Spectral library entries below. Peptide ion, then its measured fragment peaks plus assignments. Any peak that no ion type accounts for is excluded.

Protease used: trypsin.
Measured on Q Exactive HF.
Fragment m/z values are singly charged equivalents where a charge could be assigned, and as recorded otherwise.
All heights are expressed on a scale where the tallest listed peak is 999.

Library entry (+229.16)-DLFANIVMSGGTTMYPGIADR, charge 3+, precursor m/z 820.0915
120.081 ... 203 = F immonium
136.076 ... 126 = Y immonium
155.081 ... 126 = int PG
158.092 ... 50 = y1-NH3+
175.119 ... 650 = y1+
186.087 ... 58 = int AN
230.170 ... 287 = tag ion
268.165 ... 113 = int PGI
290.145 ... 52 = y2+
339.202 ... 68 = int PGIA
345.197 ... 383 = b1+
361.183 ... 106 = y3+
430.286 ... 99 = a2+
454.229 ... 123 = int PGIAD
458.281 ... 527 = b2+
531.289 ... 69 = y5+
577.354 ... 106 = a3+
605.349 ... 999 = b3+
611.314 ... 160 = y6-NH3+
628.340 ... 746 = y6+
648.392 ... 47 = a4+
676.386 ... 704 = b4+
762.435 ... 71 = a5+
790.431 ... 744 = b5+
791.403 ... 125 = y7+
922.444 ... 227 = y8+
1023.492 ... 187 = y9+
1124.540 ... 56 = y10+
1181.562 ... 90 = y11+
1238.582 ... 148 = y12+
1307.600 ... 81 = y13-H2O+
1325.615 ... 327 = y13+
Assignment confidence: 90%